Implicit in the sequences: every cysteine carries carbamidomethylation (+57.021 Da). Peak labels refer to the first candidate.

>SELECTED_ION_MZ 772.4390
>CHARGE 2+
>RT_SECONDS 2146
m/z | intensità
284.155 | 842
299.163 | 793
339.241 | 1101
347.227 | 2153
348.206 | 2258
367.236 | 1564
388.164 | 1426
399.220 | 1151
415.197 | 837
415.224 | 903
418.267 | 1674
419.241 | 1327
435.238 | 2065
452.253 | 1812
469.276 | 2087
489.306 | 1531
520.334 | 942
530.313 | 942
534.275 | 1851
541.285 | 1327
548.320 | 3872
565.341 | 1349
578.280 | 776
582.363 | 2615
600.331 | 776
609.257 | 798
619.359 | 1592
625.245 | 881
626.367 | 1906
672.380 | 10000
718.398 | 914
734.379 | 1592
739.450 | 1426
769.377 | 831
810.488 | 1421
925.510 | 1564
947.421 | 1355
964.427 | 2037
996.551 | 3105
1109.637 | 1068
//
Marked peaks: 347.227 [y3], 418.267 [y4], 489.306 [y5], 626.367 [y6], 739.450 [y7], 810.488 [y8], 925.510 [y9], 996.551 [y10], 1109.637 [y11], 672.380 [y13^2], 435.238 [b4], 548.320 [b5], 619.359 [b6], 734.379 [b7], 530.313 [b5-H2O], 348.206 [PHL internal], 419.241 [PHLA internal]
Candidates, best first:
1. TVPHLADAIHAAVTK - 0.99
PTMs: none
Elemental formula: C69H114N20O20
Calculated mass: 1542.8518 Da
Precursor error: +7.5 ppm
Backbone bonds with an ion: 10 of 14
From protein: Aspartate aminotransferase (LOC123444459, A0A8I6Y1B6)
Taxon: Hordeum vulgare
Precursor neutral mass: 1542.863 Da
Residues whose order the peaks leave open: T1-V2, P3-H4, V13-K15

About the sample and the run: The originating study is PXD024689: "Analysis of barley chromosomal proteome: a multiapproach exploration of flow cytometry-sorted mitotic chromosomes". The sample material stems from Hordeum vulgare. The study characterises the proteome of barley mitotic metaphase chromosomes purified by flow cytometric sorting, testing several nuclease-assisted protein extraction and peptide fractionation protocols. Enrichment of chromosomal proteins was assessed against the original root-tip homogenate and the chromosome-depleted fraction. Formaldehyde-fixed flow-sorted chromosomes were decrosslinked by heat, DNA digested by nuclease, proteins digested with trypsin in-gel or in-solution, peptides fractionated by SCX or reversed-phase microgradient, then nanoLC-MS/MS on a maXis UHR-Q-TOF, top-5 data-dependent CID. The sample: strain: Morex. Proteins were proteolysed with trypsin. Data were collected on maXis.